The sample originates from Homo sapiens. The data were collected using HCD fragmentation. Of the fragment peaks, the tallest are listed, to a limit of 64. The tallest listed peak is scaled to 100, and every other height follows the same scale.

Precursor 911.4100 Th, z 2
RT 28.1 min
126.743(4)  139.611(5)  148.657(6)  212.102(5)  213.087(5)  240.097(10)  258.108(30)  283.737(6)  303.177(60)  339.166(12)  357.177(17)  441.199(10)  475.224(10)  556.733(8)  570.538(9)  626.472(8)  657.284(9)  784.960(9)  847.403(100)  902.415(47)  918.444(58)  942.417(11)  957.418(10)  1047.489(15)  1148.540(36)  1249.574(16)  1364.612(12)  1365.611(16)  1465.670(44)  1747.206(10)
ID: QEVTDTTEAPFQGDQR (confidence 0.90)
Calculated mass: 1820.8177 Da
Mass error: -6.7 ppm
Share of listed intensity explained: 86%
From protein: Interferon regulatory factor 9 (IRF9, Q00978)
Protein positions: 191-206
Peak assignments: y2 303.177; y4 475.224; y7 847.403; y8 918.444; y9 1047.489; y10 1148.540; y11 1249.574; y12 1364.612; y13 1465.670; b2 258.108; b3 357.177; b2-H2O 240.097; b3-H2O 339.166; b4-NH3 441.199; b6-NH3 657.284; b9-H2O 957.418; parent-H2O++ 902.415; y12 13C 1365.611